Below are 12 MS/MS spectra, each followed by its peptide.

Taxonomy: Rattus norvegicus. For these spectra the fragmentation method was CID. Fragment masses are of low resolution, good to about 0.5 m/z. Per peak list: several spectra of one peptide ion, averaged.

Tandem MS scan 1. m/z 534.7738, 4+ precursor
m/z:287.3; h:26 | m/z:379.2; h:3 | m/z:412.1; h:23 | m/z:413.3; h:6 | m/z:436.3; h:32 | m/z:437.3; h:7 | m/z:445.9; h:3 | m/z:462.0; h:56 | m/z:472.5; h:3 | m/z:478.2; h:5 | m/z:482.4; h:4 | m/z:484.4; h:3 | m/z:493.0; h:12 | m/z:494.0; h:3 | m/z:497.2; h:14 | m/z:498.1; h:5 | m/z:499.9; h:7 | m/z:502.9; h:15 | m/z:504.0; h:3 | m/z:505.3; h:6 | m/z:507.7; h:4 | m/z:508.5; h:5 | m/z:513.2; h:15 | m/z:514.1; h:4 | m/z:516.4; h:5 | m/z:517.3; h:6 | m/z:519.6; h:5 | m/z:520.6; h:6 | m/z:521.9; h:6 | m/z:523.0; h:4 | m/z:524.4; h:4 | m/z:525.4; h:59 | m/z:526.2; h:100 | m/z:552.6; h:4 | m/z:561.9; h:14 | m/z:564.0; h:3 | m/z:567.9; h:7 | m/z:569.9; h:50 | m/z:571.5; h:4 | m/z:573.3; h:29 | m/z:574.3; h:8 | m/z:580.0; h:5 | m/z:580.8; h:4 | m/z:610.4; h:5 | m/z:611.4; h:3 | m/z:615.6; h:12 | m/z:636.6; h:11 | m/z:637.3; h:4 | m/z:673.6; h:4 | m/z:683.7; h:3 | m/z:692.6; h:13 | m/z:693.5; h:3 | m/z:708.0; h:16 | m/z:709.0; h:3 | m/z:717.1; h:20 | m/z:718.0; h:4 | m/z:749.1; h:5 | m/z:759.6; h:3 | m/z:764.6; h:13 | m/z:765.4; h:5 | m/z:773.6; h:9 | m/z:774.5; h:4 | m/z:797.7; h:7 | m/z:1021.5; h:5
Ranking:
- EYHLPINREPNSLHGGFR (99%)
Peak assignments:
y(3) 379.2
y(4) 436.3
y(5) 573.3
y(5)^2+ 287.3
y(9)^2+ 493.0
y(12)^2+ 692.6
y(12)^3+ 462.0
y(13)^2+ 749.1
y(14)^2+ 797.7
y(15)^3+ 569.9
y(16)^3+ 615.6
b(3)-H2O 412.1
b(4)-H2O 525.4
b(12)-H2O^2+ 717.1
y(7) or b(13)-H2O^2+ 773.6
b(3)-H2O isotope 413.3
y(4) isotope 437.3
y(5) isotope 574.3

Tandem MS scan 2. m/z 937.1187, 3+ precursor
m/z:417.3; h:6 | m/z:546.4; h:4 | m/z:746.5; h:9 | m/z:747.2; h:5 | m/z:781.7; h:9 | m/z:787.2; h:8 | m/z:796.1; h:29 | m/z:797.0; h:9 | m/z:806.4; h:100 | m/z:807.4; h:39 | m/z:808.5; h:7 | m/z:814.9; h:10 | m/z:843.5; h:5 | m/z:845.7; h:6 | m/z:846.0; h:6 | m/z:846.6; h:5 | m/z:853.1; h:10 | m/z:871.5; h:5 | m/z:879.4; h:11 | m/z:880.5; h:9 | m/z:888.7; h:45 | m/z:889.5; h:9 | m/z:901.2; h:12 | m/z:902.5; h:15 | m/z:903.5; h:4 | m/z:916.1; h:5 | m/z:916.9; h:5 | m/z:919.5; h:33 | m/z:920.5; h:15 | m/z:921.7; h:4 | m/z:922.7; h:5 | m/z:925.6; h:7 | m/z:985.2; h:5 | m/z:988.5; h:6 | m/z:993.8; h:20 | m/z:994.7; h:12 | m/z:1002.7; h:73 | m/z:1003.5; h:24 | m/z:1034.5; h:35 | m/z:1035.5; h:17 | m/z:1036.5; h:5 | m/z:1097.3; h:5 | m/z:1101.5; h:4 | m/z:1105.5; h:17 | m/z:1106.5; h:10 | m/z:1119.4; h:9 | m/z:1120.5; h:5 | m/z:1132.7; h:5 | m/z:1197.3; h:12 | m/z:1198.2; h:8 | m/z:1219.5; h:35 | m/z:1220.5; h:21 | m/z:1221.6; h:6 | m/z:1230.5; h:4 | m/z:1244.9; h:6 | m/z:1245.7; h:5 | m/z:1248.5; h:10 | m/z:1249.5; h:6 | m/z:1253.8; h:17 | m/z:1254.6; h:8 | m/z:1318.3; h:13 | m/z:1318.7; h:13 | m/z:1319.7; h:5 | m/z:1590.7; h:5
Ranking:
- EVEEIDKYLEDQVNADLPYEIER (99%)
Peak assignments:
y(3) 417.3
y(4) 546.4
y(6) 806.4
y(7) 919.5
y(8) 1034.5
y(9) 1105.5
y(10) 1219.5
y(11) 1318.7
y(13)^2+ 781.7
y(14)^2+ 846.0
b(7) 843.5
b(9) 1119.4
b(10) 1248.5
b(12)^2+ 746.5
b(13) 1590.7
b(13)^2+ 796.1
b(14)^2+ 853.1
b(15)^2+ 888.7
b(17)^2+ 1002.7
b(19)^2+ 1132.7
b(20)^2+ 1197.3
b(21)^2+ 1253.8
b(22)^2+ 1318.3
b(8)-H2O 988.5
b(9)-H2O 1101.5
b(10)-H2O 1230.5
b(15)-H2O^2+ 879.4
b(13)-H2O^2+ or b(13)-NH3^2+ 787.2
y(15)^2+ or y(7)-NH3 902.5
b(17)-H2O^2+ or b(17)-NH3^2+ 993.8
y(6) isotope 807.4
y(7) isotope 920.5
y(8) isotope 1035.5
y(9) isotope 1106.5
b(9) isotope 1120.5
y(10) isotope 1220.5
b(10) isotope 1249.5
y(11) isotope 1319.7

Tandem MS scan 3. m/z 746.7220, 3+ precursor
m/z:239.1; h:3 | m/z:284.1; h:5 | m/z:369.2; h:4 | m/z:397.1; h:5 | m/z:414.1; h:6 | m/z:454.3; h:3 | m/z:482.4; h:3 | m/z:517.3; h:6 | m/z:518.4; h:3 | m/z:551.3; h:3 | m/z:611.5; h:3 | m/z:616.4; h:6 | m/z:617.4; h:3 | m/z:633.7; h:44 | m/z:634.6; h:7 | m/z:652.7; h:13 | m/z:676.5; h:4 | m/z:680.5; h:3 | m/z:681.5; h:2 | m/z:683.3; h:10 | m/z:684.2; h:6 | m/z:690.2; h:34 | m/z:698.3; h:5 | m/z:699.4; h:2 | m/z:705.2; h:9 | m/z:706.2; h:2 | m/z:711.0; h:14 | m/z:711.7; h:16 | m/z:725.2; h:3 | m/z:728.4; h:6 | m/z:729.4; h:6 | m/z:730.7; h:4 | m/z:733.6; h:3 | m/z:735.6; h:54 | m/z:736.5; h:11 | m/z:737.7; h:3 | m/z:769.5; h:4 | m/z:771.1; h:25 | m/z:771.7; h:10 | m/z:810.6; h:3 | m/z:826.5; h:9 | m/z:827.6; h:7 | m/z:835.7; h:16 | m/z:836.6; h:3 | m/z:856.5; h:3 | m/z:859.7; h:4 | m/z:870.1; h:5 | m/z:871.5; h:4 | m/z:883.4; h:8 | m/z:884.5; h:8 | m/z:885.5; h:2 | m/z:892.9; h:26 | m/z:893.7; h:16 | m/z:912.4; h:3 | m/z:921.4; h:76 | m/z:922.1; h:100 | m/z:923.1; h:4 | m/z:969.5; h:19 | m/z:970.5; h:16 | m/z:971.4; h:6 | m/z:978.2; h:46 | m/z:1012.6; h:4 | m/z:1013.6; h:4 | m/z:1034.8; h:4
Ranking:
- GLLLGDEAPNFEANTTIGHIR (90%)
Peak assignments:
y(13)^2+ 735.6
y(14)^2+ 771.1
y(15)^2+ 835.7
y(16)^2+ 892.9
y(17)^2+ 921.4
y(18)^2+ 978.2
y(18)^3+ 652.7
y(19)^3+ 690.2
b(3) 284.1
b(5) 454.3
b(7) 698.3
b(8) 769.5
b(15)^2+ 771.7
y(15)-H2O^2+ 826.5
b(7) isotope 699.4

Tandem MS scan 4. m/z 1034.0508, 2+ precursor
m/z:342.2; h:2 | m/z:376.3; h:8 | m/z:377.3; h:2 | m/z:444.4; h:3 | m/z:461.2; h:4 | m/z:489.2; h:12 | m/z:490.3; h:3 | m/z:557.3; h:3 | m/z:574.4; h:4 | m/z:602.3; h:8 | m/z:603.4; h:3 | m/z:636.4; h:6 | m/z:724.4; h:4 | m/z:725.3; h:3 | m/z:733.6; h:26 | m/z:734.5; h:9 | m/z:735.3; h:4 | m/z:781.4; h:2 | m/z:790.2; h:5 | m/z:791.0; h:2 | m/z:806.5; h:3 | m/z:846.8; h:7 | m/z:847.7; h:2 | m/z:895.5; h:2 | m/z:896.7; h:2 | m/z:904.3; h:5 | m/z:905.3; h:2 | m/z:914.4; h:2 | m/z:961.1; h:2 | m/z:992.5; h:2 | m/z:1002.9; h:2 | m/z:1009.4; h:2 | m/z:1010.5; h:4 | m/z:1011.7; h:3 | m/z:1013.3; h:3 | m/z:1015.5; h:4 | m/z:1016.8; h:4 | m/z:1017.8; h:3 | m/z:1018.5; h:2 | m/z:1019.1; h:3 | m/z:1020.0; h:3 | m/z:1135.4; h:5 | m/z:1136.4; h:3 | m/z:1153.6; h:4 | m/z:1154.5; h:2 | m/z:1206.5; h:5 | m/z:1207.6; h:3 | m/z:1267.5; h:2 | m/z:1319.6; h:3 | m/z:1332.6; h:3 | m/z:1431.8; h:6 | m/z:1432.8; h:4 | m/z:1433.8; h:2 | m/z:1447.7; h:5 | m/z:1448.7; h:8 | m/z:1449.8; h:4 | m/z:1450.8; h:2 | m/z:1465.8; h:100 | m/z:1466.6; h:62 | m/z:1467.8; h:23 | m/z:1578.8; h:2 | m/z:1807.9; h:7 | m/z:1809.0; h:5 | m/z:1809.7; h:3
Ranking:
- FIDLIPTNLPHAVTC(+57.02)DIK (99%)
Peak assignments:
y(5) 636.4
y(7) 806.5
y(10) 1153.6
y(11) 1267.5
y(13) 1465.8
y(13)^2+ 733.6
y(14) 1578.8
b(3) 376.3
b(4) 489.2
b(5) 602.3
b(8) 914.4
b(12) 1332.6
b(13) 1431.8
b(16) 1807.9
y(13)-H2O 1447.7
y(13)-NH3 1448.7
b(9)-NH3 1010.5
a(4) 461.2
a(5) 574.4
b(3) isotope 377.3
b(4) isotope 490.3
b(5) isotope 603.4
y(10) isotope 1154.5
b(13) isotope 1432.8
y(13)-NH3 isotope 1449.8
b(16) isotope 1809.0

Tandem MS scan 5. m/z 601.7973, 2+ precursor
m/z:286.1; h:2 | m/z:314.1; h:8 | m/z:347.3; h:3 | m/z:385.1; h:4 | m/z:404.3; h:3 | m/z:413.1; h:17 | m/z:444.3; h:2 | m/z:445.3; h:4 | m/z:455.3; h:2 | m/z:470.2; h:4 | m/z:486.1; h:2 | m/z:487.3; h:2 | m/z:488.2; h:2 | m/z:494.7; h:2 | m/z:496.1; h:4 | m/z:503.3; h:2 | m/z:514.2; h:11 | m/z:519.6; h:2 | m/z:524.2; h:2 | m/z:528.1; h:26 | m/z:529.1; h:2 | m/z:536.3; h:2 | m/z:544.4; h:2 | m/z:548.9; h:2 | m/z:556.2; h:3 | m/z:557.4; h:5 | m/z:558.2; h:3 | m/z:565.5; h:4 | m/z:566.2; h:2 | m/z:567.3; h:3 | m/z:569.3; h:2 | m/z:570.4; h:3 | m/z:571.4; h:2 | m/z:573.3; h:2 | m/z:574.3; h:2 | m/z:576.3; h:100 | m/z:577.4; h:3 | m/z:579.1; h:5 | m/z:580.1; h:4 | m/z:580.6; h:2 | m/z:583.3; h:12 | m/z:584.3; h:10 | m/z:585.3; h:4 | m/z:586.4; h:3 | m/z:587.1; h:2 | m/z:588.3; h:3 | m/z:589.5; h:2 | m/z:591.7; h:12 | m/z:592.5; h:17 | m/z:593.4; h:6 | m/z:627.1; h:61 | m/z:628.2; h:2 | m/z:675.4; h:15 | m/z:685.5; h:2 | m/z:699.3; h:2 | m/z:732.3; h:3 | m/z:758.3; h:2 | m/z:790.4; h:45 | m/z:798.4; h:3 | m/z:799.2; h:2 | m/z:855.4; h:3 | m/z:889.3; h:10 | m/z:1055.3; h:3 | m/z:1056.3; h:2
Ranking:
- C(+39.99)AVVDVPFGGAK (99%)
Peak assignments:
y(6) 576.3
y(7) 675.4
y(8) 790.4
y(9) 889.3
y(9)^2+ 445.3
y(10)^2+ 494.7
b(3) 314.1
b(4) 413.1
b(5) 528.1
b(6) 627.1
a(4) 385.1
precursor-H2O^2+ 592.5
b(5) isotope 529.1
y(6) isotope 577.4
b(6) isotope 628.2

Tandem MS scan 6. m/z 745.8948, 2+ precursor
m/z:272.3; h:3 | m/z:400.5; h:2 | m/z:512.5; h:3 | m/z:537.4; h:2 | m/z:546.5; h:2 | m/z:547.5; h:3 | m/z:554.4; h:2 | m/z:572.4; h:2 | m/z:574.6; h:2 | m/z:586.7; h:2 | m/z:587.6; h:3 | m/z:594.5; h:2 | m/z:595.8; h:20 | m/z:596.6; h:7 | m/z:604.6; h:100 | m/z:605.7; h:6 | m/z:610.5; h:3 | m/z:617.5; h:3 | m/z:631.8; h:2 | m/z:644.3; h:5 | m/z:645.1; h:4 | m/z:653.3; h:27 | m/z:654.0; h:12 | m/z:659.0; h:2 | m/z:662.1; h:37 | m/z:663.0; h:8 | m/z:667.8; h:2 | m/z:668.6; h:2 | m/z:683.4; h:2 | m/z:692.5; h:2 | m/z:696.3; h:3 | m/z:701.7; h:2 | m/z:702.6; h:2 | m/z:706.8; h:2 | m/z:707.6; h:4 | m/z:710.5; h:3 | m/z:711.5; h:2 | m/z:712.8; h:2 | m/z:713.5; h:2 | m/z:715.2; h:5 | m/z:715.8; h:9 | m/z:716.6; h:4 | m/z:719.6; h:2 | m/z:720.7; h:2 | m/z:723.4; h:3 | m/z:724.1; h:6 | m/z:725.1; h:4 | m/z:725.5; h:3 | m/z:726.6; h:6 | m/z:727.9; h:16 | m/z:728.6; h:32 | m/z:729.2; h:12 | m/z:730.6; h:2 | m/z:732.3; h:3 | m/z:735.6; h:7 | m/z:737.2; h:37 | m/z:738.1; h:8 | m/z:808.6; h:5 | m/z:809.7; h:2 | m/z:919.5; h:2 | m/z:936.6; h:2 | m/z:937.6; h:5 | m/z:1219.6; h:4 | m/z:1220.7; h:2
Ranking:
- APDNRETLGHKPR (99%)
Peak assignments:
y(2) 272.3
y(5) 594.5
y(6) 707.6
y(7) 808.6
y(9)^2+ 547.5
y(10)^2+ 604.6
y(11)^2+ 662.1
y(12)^2+ 710.5
b(5) 554.4
b(6) 683.4
b(11) 1219.6
y(8)-H2O 919.5
b(9)-H2O 936.6
y(10)-H2O^2+ or y(10)-NH3^2+ 595.8
y(11)-H2O^2+ or y(11)-NH3^2+ 653.3
precursor-H2O^2+ 737.2
y(7) isotope 809.7
b(11) isotope 1220.7

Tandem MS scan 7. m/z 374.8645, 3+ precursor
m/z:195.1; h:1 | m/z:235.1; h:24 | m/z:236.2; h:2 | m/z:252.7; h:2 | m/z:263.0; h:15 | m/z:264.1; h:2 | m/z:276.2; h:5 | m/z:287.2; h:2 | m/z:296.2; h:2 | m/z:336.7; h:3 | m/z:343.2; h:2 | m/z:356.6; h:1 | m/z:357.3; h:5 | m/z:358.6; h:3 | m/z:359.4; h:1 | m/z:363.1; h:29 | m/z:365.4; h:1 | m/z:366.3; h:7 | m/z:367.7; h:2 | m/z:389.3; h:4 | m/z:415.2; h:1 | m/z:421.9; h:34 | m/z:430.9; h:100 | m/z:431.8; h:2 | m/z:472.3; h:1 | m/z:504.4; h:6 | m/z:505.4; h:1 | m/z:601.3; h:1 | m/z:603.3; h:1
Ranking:
- DFEKVDLTR (99%)
Peak assignments:
y(2) 276.2
y(3) 389.3
y(4)^2+ 252.7
y(6)^2+ 366.3
y(7)^2+ 430.9
y(8)^3+ 336.7
b(2) 263.0
y(6)-H2O^2+ 357.3
y(7)-H2O^2+ 421.9
a(2) 235.1

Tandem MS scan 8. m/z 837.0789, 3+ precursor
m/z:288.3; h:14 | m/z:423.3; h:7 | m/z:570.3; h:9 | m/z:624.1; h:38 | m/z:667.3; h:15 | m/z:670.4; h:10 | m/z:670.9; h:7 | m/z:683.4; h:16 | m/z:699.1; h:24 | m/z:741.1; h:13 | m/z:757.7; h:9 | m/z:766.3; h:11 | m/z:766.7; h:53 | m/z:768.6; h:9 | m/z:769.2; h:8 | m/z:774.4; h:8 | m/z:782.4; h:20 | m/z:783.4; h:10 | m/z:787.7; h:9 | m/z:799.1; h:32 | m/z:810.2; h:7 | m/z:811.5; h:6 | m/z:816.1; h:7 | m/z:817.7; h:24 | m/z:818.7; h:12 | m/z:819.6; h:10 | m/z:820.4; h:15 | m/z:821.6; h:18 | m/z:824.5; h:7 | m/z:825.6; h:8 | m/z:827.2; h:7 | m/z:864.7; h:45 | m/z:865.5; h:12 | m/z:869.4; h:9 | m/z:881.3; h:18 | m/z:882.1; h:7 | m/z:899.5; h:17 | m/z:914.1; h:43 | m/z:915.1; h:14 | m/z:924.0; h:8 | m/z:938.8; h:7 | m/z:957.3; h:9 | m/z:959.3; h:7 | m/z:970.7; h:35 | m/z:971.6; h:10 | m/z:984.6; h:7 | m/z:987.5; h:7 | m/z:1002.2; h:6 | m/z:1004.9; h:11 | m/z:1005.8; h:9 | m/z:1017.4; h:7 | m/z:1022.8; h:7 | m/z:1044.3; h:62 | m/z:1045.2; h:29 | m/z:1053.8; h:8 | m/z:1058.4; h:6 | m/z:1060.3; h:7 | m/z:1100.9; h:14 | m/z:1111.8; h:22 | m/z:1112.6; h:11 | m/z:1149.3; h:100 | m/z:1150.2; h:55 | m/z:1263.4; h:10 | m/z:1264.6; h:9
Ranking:
- DPPIFLVSC(+57.02)FSPSFHDFLDLR (99%)
Peak assignments:
y(2) 288.3
y(10)^2+ 624.1
y(11)^2+ 667.3
y(12)^2+ 741.1
y(14)^2+ 864.7
y(15)^2+ 914.1
y(16)^2+ 970.7
y(17)^2+ 1044.3
y(18)^2+ 1100.9
y(19)^3+ 766.7
y(20)^3+ 799.1
b(4) 423.3
b(5) 570.3
b(6) 683.4
b(7) 782.4
b(8) 869.4
b(11) 1263.4
b(16)^2+ 924.0
b(19)^2+ 1111.8
y(19)^2+ or y(9) 1149.3
b(7) isotope 783.4
b(11) isotope 1264.6

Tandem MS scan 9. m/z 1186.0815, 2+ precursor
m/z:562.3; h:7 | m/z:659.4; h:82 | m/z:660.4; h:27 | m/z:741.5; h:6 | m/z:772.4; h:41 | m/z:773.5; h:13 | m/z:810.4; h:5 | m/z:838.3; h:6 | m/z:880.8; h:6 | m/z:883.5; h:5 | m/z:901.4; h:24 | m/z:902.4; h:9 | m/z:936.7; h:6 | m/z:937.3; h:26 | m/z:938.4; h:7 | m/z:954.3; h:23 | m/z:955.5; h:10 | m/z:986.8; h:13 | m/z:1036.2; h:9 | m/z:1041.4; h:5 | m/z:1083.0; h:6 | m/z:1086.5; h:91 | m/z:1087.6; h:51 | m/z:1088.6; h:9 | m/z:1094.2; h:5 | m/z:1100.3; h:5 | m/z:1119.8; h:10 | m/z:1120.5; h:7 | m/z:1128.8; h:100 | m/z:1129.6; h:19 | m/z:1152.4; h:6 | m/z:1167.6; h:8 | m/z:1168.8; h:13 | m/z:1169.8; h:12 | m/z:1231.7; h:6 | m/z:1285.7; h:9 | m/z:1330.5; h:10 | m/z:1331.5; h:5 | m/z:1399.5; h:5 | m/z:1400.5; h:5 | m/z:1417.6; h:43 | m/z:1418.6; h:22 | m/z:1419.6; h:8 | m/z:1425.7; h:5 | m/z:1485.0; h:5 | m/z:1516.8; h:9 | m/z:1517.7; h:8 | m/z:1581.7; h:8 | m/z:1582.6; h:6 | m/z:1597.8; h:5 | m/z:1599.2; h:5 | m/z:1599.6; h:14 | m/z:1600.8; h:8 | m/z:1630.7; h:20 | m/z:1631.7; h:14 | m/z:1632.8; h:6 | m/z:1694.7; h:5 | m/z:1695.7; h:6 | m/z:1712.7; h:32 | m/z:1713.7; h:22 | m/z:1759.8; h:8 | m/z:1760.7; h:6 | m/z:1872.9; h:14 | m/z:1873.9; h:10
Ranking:
- DGQVVLENVSEDGKELPGC(+57.02)LGR (99%)
Peak assignments:
y(5) 562.3
y(6) 659.4
y(7) 772.4
y(8) 901.4
y(10) 1086.5
y(12) 1330.5
y(13) 1417.6
y(14) 1516.8
y(15) 1630.7
y(16) 1759.8
y(17) 1872.9
y(18)^2+ 986.8
y(19)^2+ 1036.2
y(20)^2+ 1100.3
y(21)^2+ 1128.8
b(7) 741.5
b(9) 954.3
b(10) 1041.4
b(12) 1285.7
b(15) 1599.6
b(16) 1712.7
y(8)-H2O 883.5
y(13)-H2O 1399.5
b(8)-NH3 838.3
b(9)-NH3 937.3
b(11)-H2O 1152.4
b(15)-H2O 1581.7
b(16)-H2O 1694.7
y(6) isotope 660.4
y(7) isotope 773.5
y(8) isotope 902.4
b(9)-NH3 isotope 938.4
y(10) isotope 1087.6
y(12) isotope 1331.5
y(13) isotope 1418.6
y(14) isotope 1517.7
y(15) isotope 1631.7
b(16) isotope 1713.7
y(16) isotope 1760.7
y(17) isotope 1873.9

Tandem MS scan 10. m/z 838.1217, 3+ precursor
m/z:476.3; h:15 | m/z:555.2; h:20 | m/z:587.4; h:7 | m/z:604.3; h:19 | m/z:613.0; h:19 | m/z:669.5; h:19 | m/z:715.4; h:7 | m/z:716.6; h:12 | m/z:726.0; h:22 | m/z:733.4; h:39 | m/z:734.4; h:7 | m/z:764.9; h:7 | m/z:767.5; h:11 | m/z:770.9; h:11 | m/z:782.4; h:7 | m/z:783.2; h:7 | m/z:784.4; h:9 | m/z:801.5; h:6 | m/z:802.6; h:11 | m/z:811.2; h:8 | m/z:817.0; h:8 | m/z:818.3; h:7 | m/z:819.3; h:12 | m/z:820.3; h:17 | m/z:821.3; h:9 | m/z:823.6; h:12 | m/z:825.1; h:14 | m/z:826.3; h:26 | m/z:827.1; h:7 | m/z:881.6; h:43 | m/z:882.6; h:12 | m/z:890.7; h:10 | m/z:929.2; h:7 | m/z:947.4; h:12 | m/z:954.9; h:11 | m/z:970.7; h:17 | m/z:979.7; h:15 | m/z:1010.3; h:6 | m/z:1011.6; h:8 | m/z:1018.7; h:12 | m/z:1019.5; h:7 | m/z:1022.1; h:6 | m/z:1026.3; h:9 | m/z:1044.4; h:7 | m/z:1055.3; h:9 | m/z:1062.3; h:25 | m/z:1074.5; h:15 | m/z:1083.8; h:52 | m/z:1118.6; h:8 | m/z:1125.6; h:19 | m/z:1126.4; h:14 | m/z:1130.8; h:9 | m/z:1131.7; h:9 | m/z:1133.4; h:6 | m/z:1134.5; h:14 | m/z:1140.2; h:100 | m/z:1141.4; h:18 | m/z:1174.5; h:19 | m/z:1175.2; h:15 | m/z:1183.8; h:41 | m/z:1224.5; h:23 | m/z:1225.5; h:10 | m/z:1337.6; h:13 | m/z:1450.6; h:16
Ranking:
- ALQELTQNQVVLLDTLEQEISK (99%)
Peak assignments:
y(4) 476.3
y(5) 604.3
y(6) 733.4
y(8) 947.4
y(9) 1062.3
y(17)^2+ 979.7
b(5) 555.2
b(7) 784.4
b(9) 1026.3
b(10) 1125.6
b(11) 1224.5
b(11)^2+ 613.0
b(12) 1337.6
b(12)^2+ 669.5
b(13) 1450.6
b(13)^2+ 726.0
b(14)^2+ 783.2
b(16)^2+ 890.7
b(17)^2+ 954.9
b(19)^2+ 1083.8
b(20)^2+ 1140.2
b(21)^2+ 1183.8
y(6)-H2O 715.4
y(9)-H2O 1044.4
b(15)-H2O^2+ 825.1
b(16)-H2O^2+ 881.6
b(19)-H2O^2+ 1074.5
b(21)-H2O^2+ 1174.5
y(6) isotope 734.4
b(10) isotope 1126.4
b(11) isotope 1225.5

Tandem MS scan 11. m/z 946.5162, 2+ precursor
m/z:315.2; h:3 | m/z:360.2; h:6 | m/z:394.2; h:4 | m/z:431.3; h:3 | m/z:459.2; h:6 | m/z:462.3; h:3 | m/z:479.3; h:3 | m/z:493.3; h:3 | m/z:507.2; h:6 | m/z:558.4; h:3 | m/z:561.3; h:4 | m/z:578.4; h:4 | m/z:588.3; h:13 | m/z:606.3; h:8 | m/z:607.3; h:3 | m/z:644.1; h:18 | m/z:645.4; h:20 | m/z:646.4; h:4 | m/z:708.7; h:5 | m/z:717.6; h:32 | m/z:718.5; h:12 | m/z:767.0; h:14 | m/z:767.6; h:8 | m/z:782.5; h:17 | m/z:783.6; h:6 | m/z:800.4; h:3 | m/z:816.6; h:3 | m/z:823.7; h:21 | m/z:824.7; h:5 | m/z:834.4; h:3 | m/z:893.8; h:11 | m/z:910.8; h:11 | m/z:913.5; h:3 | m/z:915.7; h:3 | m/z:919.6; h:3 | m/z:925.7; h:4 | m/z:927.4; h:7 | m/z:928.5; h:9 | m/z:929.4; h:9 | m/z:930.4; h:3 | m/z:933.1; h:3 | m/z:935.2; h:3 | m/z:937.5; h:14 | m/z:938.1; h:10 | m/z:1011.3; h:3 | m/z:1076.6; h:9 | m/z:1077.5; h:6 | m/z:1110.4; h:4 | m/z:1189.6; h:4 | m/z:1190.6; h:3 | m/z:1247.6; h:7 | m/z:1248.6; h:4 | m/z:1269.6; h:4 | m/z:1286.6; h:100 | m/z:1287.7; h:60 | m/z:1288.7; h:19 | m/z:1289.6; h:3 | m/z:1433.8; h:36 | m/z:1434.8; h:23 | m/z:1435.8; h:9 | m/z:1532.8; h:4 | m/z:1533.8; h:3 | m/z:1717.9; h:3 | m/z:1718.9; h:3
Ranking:
- FVLVFPLMYHSLNGVR (99%)
Peak assignments:
y(5) 558.4
y(6) 645.4
y(7) 782.5
y(9) 1076.6
y(10) 1189.6
y(11) 1286.6
y(11)^2+ 644.1
y(12) 1433.8
y(12)^2+ 717.6
y(13) 1532.8
y(13)^2+ 767.0
y(14)^2+ 823.7
b(3) 360.2
b(4) 459.2
b(5) 606.3
b(7) 816.6
b(10) 1247.6
b(15) 1717.9
y(8)-NH3 928.5
y(11)-NH3 1269.6
b(5)-H2O 588.3
a(4) 431.3
a(5) 578.4
a(8) 919.6
precursor-H2O^2+ 937.5
b(5) isotope 607.3
y(6) isotope 646.4
y(7) isotope 783.6
y(9) isotope 1077.5
y(10) isotope 1190.6
b(10) isotope 1248.6
y(11) isotope 1287.7
y(12) isotope 1434.8
y(13) isotope 1533.8
b(15) isotope 1718.9

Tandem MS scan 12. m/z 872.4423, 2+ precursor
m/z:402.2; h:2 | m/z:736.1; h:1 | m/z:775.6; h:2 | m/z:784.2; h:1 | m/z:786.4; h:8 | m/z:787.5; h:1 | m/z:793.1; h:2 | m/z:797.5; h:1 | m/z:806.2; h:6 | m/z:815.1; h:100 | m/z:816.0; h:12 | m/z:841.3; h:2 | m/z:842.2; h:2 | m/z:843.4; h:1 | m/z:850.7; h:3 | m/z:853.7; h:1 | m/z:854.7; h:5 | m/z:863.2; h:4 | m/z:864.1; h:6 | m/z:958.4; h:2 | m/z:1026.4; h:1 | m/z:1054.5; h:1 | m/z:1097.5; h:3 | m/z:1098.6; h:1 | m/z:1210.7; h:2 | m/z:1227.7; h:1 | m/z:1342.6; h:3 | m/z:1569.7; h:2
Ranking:
- DGTGWIATRPASEQVR (90%)
Peak assignments:
y(3) 402.2
y(7) 786.4
y(15)^2+ 815.1
b(9) 958.4
b(13) 1342.6
b(15) 1569.7
y(10)-NH3 1097.5
y(7) isotope 787.5
y(10)-NH3 isotope 1098.6